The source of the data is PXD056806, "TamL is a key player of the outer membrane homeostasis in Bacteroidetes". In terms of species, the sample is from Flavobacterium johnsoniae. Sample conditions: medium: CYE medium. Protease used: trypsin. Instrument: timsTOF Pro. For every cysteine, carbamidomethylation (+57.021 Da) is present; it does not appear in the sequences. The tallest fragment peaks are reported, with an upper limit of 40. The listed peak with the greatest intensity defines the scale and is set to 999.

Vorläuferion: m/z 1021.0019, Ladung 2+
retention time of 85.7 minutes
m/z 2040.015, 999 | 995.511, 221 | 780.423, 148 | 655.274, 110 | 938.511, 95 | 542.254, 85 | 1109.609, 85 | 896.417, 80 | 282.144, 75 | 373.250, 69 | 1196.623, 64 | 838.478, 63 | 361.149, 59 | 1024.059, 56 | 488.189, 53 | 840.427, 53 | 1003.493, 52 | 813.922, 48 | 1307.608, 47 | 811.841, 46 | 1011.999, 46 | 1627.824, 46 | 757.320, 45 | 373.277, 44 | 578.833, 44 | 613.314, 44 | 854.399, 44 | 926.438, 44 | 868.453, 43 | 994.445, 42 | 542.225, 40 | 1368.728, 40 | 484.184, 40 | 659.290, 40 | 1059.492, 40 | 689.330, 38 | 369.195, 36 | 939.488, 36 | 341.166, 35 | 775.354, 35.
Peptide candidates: no reliable match